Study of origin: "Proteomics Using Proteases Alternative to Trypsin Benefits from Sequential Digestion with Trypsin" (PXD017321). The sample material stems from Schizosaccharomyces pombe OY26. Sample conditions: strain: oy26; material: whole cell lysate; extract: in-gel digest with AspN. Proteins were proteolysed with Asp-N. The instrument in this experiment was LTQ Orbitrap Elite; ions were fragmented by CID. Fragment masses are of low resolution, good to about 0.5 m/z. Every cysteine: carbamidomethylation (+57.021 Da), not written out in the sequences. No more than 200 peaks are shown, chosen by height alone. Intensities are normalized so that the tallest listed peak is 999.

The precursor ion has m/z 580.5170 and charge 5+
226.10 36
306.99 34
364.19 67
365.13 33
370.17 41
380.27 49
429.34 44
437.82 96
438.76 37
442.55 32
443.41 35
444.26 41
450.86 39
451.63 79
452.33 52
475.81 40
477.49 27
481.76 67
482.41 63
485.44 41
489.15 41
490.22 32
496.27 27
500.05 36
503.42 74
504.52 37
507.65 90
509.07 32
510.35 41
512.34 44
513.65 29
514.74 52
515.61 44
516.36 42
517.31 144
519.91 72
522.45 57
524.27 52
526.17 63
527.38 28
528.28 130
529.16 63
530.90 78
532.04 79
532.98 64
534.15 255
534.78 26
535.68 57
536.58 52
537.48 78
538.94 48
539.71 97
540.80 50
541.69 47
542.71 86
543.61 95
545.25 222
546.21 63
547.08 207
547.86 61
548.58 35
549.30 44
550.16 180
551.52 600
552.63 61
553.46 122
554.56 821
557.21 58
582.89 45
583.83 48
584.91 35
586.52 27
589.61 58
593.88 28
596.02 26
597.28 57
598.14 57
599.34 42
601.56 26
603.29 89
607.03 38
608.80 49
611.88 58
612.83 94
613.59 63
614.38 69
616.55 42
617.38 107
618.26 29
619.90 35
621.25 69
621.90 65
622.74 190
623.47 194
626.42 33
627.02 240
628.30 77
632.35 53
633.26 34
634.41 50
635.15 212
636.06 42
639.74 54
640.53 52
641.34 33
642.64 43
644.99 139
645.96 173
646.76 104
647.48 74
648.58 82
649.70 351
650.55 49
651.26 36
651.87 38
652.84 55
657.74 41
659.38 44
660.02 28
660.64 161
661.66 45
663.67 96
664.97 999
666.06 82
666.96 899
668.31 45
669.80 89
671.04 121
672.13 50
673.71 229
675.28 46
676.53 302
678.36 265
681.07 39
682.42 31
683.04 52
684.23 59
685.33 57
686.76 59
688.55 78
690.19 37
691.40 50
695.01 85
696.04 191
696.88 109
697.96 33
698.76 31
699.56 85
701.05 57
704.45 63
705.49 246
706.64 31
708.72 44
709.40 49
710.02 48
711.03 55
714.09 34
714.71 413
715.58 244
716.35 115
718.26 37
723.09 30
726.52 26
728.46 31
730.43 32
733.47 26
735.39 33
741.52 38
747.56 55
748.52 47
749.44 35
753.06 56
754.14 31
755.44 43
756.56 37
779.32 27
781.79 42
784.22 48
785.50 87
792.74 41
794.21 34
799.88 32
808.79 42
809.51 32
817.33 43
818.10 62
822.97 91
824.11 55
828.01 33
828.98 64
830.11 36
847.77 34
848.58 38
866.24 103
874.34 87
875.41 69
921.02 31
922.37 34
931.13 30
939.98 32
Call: DKARGNLFMIDRCGLLLERHAKIAT - 90%
Share of listed intensity explained: 2%
Cleavages seen: 3 of 24
Species: Schizosaccharomyces pombe
Measured neutral mass: 2897.549 Da
Order not shown by the fragments: D1-G5, N6-L7, F8-M9, I10-T25
Ions assigned: b5+ 528.28, b7+ +NL 755.44, b9++ +FM 517.31